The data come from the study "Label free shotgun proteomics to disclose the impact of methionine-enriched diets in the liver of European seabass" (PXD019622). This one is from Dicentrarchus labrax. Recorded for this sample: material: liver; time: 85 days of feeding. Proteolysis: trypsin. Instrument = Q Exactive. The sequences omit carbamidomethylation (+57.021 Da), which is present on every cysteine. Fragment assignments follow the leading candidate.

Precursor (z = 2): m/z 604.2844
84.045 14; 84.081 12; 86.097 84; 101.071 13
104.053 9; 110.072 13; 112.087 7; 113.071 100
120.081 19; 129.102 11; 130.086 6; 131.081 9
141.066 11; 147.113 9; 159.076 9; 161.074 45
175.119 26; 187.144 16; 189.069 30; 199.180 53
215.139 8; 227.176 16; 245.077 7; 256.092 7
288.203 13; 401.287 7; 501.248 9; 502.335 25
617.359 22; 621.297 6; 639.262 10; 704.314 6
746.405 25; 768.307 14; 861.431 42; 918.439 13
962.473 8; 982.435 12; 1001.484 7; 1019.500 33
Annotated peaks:
y1	175.119
y2	288.203
y3	401.287
y4	502.335
y5	617.359
y6	746.405
y7	861.431
y8	962.473
y9	1019.500
b2	189.069
y9-H2O	1001.484
y9-H2O++	501.248
a2	161.074
GT-CO internal	131.081
GT-H2O internal	141.066
GT internal	159.076
TL-CO internal	187.144
LI-CO internal	199.180
TL internal	215.139
LI internal	227.176
DE internal	245.077
immonium E-H2O	84.045
immonium L/I	86.097
immonium M	104.053
immonium R-NH3	112.087
Top hit: GMGTDEDTLIR
Est. probability: 99%
Mods: none | Precursor error: -0.7 ppm | Explained intensity: 68%